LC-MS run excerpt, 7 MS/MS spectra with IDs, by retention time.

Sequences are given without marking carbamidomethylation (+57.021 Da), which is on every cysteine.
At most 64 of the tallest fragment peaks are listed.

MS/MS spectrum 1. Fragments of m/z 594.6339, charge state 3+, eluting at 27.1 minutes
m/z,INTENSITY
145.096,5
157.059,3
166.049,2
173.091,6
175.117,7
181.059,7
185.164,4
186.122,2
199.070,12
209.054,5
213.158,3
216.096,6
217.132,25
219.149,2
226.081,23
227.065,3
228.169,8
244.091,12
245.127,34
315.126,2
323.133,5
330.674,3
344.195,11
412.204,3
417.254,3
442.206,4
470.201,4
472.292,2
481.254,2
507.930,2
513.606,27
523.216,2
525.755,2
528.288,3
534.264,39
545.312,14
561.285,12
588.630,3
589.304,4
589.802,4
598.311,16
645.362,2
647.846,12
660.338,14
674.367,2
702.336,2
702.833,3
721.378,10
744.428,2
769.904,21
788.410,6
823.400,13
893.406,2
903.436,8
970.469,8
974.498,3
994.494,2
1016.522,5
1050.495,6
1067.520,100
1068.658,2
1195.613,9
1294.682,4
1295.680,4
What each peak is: y1+ = 175.117, y3+ = 417.254, y4+ = 545.312, y5+ = 660.338, y5++ = 330.674, y6+ = 823.400, y6++ = 412.204, y7+ = 970.469, y8+ = 1067.520, y8++ = 534.264, y9+ = 1195.613, y9++ = 598.311, y10+ = 1294.682, y10++ = 647.846, y11++ = 721.378, y11+++ = 481.254, y12++ = 769.904, y12+++ = 513.606, b2+ = 244.091, y4-NH3+ = 528.288, y8-NH3+ = 1050.495, y8-NH3++ = 525.755, y9-H2O++ = 589.304, y9-NH3++ = 589.802, b2-H2O+ = 226.081, b2-NH3+ = 227.065, b3-H2O+ = 323.133, b4-H2O+ = 470.201, a2+ = 216.096, parent-H2O+++ = 588.630, internal-PF-CO = 217.132, internal-VK = 228.169, internal-PF = 245.127, internal-PFV = 344.195, internal-PFVK = 472.292, internal-PFYD = 523.216, y10+ isotope = 1295.680
Proposed sequence: ENPFVKPFYDQNKR
Probability: 99%
Formula: C82H120N22O23; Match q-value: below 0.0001; Protein: Uncharacterized protein (Fjoh_0601, A5FMD1)

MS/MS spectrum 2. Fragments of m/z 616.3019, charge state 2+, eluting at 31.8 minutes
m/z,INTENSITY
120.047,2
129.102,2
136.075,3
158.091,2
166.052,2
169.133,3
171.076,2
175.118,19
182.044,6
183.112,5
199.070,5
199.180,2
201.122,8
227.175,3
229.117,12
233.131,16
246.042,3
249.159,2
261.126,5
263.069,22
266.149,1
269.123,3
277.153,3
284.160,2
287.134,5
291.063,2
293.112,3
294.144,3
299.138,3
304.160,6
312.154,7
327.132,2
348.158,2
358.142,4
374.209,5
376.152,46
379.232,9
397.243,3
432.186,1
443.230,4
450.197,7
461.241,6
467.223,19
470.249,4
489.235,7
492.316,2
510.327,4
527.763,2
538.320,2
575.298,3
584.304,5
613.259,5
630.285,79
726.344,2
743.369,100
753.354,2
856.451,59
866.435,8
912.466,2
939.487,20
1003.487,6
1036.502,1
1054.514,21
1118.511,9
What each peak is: y1+ = 175.118, y2+ = 304.160, y3+ = 467.223, y4+ = 630.285, y5+ = 743.369, y6+ = 856.451, y7+ = 1003.487, y8+ = 1118.511, b2+ = 229.117, b3+ = 376.152, b4+ = 489.235, y1-NH3+ = 158.091, y2-NH3+ = 287.134, y3-NH3+ = 450.197, y4-NH3+ = 613.259, y5-NH3+ = 726.344, y7-CH4SO+ = 939.487, y8-CH4SO+ = 1054.514, b3-CH4SO+ = 312.154, b3-H2O+ = 358.142, b5-CH4SO+ = 538.320, b5-H2O+ = 584.304, a2+ = 201.122, a3+ = 348.158, a4+ = 461.241, internal-II-CO = 199.180, internal-II = 227.175, internal-M(ox)I-CO = 233.131, internal-IY-CO = 249.159, internal-M(ox)I = 261.126, internal-DM(ox) = 263.069, internal-IY = 277.153, internal-YE = 293.112, internal-YY-CO = 299.138, internal-YY = 327.132, internal-M(ox)II = 374.209, Imm-Y = 136.075
Proposed sequence: LDM(ox)IIYYER
Probability: 99%
Formula: C56H86N12O17S; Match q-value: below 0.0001; Protein: DNA-directed RNA polymerase subunit beta' (rpoC, A5FIJ4)

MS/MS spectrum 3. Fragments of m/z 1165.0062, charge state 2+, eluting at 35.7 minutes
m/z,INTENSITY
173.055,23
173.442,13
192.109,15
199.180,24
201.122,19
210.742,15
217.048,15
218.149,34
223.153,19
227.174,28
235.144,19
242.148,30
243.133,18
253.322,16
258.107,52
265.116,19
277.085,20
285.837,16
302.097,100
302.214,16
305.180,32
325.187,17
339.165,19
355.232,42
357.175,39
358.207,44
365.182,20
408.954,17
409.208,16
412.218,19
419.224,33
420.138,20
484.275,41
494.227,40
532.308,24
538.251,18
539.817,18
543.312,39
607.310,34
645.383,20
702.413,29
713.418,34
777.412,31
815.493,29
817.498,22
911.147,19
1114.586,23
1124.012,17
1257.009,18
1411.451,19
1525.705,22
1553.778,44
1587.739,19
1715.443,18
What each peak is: y2+ = 218.149, y3+ = 365.182, y4+ = 494.227, y5+ = 607.310, y7+ = 777.412, b2+ = 173.055, b3+ = 302.097, y2-NH3+ = 201.122, y5-CH4SO+ = 543.312, y7-CH4SO+ = 713.418, y17-CH4SO+ = 1587.739
Proposed sequence: DGEVYNGADDDGSGTVAVIEM(ox)AK
Probability: 90%
Formula: C95H149N25O41S; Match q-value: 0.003; Protein: Peptidase family M28 (Fjoh_4661, A5FAV9)

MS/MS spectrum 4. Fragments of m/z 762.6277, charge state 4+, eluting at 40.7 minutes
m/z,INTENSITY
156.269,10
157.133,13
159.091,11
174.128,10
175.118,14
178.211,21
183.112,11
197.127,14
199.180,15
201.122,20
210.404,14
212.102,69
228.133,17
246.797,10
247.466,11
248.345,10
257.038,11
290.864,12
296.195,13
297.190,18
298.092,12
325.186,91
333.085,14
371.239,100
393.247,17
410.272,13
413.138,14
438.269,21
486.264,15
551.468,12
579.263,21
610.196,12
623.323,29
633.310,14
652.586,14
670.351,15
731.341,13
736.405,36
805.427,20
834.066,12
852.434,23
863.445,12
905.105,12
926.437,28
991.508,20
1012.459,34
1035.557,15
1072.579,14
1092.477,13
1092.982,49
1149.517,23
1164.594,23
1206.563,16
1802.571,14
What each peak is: y1+ = 175.118, y3+ = 371.239, y4+ = 486.264, y5+ = 623.323, y6+ = 736.405, y9+ = 1035.557, y10+ = 1164.594, y12++ = 731.341, y15++ = 926.437, y17++ = 1012.459, y18++ = 1092.477, b2+ = 201.122, b2-H2O+ = 183.112, b3-H2O+ = 296.195, b4-H2O+ = 393.247, internal-IPN = 325.186, internal-CGD = 333.085, internal-IPNL = 438.269
Proposed sequence: ISIPNLIICGDYNICHEAIDIHDPVR
Probability: 90%
Formula: C133H211N37O41S2; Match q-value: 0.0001; Protein: Exodeoxyribonuclease III Xth (Fjoh_0832, A5FLQ0)

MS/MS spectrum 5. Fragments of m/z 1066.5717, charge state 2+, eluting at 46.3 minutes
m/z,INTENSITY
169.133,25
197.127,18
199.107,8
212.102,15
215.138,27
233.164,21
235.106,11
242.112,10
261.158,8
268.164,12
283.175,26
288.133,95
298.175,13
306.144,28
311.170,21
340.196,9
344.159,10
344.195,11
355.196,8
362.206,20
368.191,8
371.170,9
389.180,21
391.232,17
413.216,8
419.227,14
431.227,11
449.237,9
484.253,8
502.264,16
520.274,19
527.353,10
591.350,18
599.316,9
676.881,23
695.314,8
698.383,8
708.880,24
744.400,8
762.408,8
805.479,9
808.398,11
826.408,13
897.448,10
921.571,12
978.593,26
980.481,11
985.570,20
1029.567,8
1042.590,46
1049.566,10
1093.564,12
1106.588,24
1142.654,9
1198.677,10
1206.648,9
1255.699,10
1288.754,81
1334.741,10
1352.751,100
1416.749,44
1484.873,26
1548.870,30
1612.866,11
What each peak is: y5+ = 591.350, y7+ = 805.479, y9+ = 1049.566, y10+ = 1106.588, y14+ = 1416.749, y14++ = 708.880, y16+ = 1612.866, b3+ = 306.144, b4+ = 419.227, b5+ = 520.274, y5-CH4SO+ = 527.353, y9-CH4SO+ = 985.570, y10-CH4SO+ = 1042.590, y12-CH4SO+ = 1198.677, y13-CH4SO+ = 1255.699, y14-CH4SO+ = 1352.751, y14-CH4SO++ = 676.881, y16-CH4SO+ = 1548.870, b3-H2O+ = 288.133, b5-H2O+ = 502.264, b6-H2O+ = 599.316, b7-H2O+ = 698.383, a4+ = 391.232, internal-PGG = 212.102, internal-TPV = 298.175, internal-VPGG = 311.170, internal-FIT-H2O = 344.195, internal-FIT = 362.206, internal-PGGVG = 368.191, internal-SFIT = 449.237
Proposed sequence: ASFITPVPGGVGPM(ox)TIAM(ox)LLK
Probability: 90%
Formula: C97H162N22O27S2; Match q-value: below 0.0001; Protein: Bifunctional protein FolD (folD, A5FNE3)

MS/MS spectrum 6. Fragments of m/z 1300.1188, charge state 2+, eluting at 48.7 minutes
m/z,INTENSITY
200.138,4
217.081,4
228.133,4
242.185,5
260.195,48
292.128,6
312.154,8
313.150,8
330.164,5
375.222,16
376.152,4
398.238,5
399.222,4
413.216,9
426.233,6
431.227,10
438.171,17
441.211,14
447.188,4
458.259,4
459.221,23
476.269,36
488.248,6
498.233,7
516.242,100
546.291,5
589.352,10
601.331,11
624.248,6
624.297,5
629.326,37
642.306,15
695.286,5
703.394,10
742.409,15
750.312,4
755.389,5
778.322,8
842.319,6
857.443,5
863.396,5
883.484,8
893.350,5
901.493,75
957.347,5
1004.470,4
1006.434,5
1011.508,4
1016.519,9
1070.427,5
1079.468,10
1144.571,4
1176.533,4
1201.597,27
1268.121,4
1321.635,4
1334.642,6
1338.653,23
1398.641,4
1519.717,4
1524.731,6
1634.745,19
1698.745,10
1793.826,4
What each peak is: y2+ = 260.195, y3+ = 375.222, y4+ = 476.269, y5+ = 589.352, y6+ = 703.394, y8+ = 901.493, y9+ = 1016.519, y10+ = 1144.571, y11+ = 1201.597, y12+ = 1338.653, y13+ = 1524.731, b3+ = 312.154, b4+ = 459.221, b5+ = 516.242, b6+ = 629.326, b7+ = 742.409, b8+ = 857.443, b9+ = 1004.470, b12+ = 1398.641, b15+ = 1698.745, y2-H2O+ = 242.185, y4-H2O+ = 458.259, y8-H2O+ = 883.484, y12-NH3+ = 1321.635, y15-NH3++ = 863.396, y16-CH4SO+ = 1793.826, b4-H2O+ = 441.211, b5-H2O+ = 498.233, b10-CH4SO+ = 1011.508, b12-CH4SO+ = 1334.642, b14-CH4SO+ = 1519.717, b15-CH4SO+ = 1634.745, a4+ = 431.227, a5+ = 488.248, a6+ = 601.331, parent-CH4SO++ = 1268.121, internal-NI-CO = 200.138, internal-TD = 217.081, internal-NI = 228.133, internal-SFG = 292.128, internal-PTN = 313.150, internal-ITD = 330.164, internal-LDM(ox) = 376.152, internal-GLLD = 399.222, internal-PTNI = 426.233, internal-HGQD = 438.171, internal-LDM(ox)A = 447.188, internal-PTNITD = 642.306
Proposed sequence: (pyro)-QLSFGLLDM(ox)AWHGQDPTNITDLK
Probability: 99%
Formula: C116H175N29O37S; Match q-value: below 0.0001; Protein: Peptidase family M3 Oligopeptidase A (Fjoh_0429, A5FMU9)

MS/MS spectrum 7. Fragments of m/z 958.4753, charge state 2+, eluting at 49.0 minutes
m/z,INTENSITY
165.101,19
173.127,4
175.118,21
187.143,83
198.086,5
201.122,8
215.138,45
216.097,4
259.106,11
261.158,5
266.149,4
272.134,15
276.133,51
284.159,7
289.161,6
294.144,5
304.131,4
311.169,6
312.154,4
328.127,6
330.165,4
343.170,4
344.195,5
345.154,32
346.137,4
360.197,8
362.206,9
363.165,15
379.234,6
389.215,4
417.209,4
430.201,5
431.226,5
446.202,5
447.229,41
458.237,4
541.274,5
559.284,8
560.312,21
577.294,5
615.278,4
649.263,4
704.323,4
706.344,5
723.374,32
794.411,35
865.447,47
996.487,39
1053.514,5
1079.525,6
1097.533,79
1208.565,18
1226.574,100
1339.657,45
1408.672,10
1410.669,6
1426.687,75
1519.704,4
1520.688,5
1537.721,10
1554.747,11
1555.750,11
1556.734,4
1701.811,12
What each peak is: y1+ = 175.118, y2+ = 289.161, y3+ = 360.197, y4+ = 447.229, y5+ = 560.312, y6+ = 723.374, y7+ = 794.411, y8+ = 865.447, y9+ = 996.487, y10+ = 1097.533, y11+ = 1226.574, y12+ = 1339.657, y13+ = 1426.687, y14+ = 1554.747, y15+ = 1701.811, b2+ = 215.138, b3+ = 362.206, b5+ = 577.294, y2-NH3+ = 272.134, y3-NH3+ = 343.170, y4-NH3+ = 430.201, y6-NH3+ = 706.344, y10-H2O+ = 1079.525, y11-H2O+ = 1208.565, y13-H2O+ = 1408.672, y14-NH3+ = 1537.721, b3-H2O+ = 344.195, b5-H2O+ = 559.284, a2+ = 187.143, internal-SI-CO = 173.127, internal-QS-H2O = 198.086, internal-SI = 201.122, internal-QS = 216.097, internal-IF = 261.158, internal-FQ = 276.133, internal-TMA = 304.131, internal-SIE-H2O = 312.154, internal-SIE = 330.165, internal-FQS-H2O = 345.154, internal-FQS = 363.165, internal-IFQ = 389.215, y14+ isotope = 1555.750
Proposed sequence: TIFQSIETMAAYISANR
Probability: 99%
Formula: C84H134N22O27S; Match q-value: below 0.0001; Protein: Carrier domain-containing protein (Fjoh_1089, A5FKZ9)

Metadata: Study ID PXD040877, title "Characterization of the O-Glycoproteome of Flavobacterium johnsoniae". The analysed material came from Flavobacterium johnsoniae UW101. Sample details: strain: UW101; material: soluble fraction; extract: SDS-PAGE gel bands, trypsin digest. The sample was digested using trypsin. Note that the instrument was Orbitrap Fusion Lumos.